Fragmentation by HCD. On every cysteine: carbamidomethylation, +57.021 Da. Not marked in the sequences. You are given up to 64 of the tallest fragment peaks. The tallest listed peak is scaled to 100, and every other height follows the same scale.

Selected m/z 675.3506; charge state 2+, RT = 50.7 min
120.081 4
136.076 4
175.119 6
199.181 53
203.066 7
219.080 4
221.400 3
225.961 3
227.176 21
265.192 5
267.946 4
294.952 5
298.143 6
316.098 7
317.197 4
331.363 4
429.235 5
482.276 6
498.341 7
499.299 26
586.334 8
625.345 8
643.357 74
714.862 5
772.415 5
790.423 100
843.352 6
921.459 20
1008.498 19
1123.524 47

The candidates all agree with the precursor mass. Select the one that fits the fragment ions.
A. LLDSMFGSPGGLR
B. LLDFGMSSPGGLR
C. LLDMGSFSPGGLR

Answer: A
b and y ions matched: 10 for A, 6 for B and 6 for C.

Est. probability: 0.99
Interpreted peaks: 175.119 y1 +R | 499.299 y5 | 586.334 y6 +S | 643.357 y7 +G | 790.423 y8 +F | 921.459 y9 +M | 1008.498 y10 +S | 1123.524 y11 +D | 227.176 b2 +LL | 429.235 b4 +DS | 482.276 y5-17 | 625.345 y7-18 | 772.415 y8-18 | 199.181 a2 | 203.066 int DS | 219.080 int SM | 120.081 imm. F